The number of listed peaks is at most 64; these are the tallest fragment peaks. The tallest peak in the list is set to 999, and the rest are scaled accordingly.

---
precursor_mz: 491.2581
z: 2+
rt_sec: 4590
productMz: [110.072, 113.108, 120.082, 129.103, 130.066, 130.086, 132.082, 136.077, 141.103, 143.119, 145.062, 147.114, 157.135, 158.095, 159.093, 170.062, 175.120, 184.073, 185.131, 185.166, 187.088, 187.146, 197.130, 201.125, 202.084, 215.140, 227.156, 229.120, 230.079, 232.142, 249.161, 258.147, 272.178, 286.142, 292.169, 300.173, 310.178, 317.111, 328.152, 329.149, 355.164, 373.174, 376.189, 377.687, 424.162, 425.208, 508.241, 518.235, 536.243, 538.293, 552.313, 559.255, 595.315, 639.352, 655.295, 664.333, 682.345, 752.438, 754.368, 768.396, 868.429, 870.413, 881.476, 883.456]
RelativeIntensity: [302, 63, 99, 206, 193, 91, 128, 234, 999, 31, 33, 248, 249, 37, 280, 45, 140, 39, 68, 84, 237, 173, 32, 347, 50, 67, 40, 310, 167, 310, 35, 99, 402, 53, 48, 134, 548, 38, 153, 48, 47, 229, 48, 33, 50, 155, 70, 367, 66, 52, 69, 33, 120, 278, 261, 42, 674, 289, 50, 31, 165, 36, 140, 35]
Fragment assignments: 129.103: y1-18, 130.086: y1-17, 136.077: imm(Y), 147.114: y1, 159.093: imm(W), 258.147: internal SGL, 272.178: a2, 286.142: internal GLD, 292.169: y2-18, 300.173: b2, 310.178: y2, 373.174: internal SGLD, 425.208: y3, 538.293: y4, 595.315: y5, 664.333: y6-18, 682.345: y6, 868.429: y7
Possible identities:
1) LWSGLDYK - 0.99
Modified residues: none; Chemical formula: C47H68N10O13; Theoretical neutral mass: 980.4967 Da; Backbone bonds with an ion: 7 of 7; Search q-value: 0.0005; Protein: Beta-hexosaminidase (A0A8R2AJL6); Observed mass: 980.502 Da

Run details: This sample is of Bombyx mori origin. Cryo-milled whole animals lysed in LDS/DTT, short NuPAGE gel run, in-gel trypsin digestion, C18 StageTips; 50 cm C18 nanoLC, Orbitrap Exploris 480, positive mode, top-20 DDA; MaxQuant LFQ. Sample details: material: whole animal; time: egg, freshly laid (white); stage: egg. Digestion of the proteins employed trypsin. The instrument in this experiment was Orbitrap Exploris 480; ions were fragmented by HCD.